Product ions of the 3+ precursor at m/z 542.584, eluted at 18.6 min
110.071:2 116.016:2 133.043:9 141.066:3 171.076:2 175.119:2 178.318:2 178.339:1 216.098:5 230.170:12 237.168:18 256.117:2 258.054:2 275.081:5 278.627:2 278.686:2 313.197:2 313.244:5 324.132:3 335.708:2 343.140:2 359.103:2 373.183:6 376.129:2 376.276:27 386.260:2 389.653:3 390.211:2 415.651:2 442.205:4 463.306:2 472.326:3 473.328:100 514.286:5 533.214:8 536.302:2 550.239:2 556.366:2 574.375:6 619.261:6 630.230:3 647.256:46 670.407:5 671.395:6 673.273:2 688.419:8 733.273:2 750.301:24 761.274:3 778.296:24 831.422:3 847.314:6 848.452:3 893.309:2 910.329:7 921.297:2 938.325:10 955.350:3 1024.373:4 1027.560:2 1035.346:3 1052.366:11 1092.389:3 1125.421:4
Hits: {"RSEC[+57.0215]NMC[+57.0215]NTPK[+229.1629]": "99%"}
Modified residues: carbamidomethylation on C4, carbamidomethylation on C7 and a TMT 6/10/11-plex tag on K11 | Elemental formula: C60[13C]4H109N20[15N]O22S3 | Theoretical neutral mass: 1624.7323 Da | Intensity explained: 83% | Bonds covered: 8 of 10 | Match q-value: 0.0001 | Protein: Zinc finger Ran-binding domain-containing protein 2 (ZRANB2, O95218) | Position in protein: 82-92 | Taxon: Homo sapiens
Marked peaks: 133.043 C(cam) immonium; 216.098 internal NT; 230.170 cleaved tag; 237.168 y2++; 275.081 internal C[+57.0215]N; 278.686 y3-H2O++; 324.132 b5++; 335.708 y4-H2O++; 373.183 b3; 376.129 internal C[+57.0215]NT; 376.276 y1; 389.653 b6++; 473.328 y2; 533.214 b4; 556.366 y3-H2O; 574.375 y3; 619.261 a5; 630.230 b5-NH3; 647.256 b5; 670.407 y4-H2O; 671.395 y4-NH3; 688.419 y4; 750.301 a6; 761.274 b6-NH3; 778.296 b6; 831.422 y5-NH3; 848.452 y5; 910.329 a7; 921.297 b7-NH3; 938.325 b7; 1024.373 a8; 1035.346 b8-NH3; 1052.366 b8

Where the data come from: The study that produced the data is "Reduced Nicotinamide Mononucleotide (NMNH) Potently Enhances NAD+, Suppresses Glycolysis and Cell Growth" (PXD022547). Source organism: Homo sapiens. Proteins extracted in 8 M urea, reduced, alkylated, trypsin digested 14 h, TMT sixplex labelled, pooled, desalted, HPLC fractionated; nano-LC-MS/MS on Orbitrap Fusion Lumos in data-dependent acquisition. Sample conditions: material: cultured cells. Proteins were subjected to digestion with trypsin. Instrument: Orbitrap Fusion Lumos, HCD.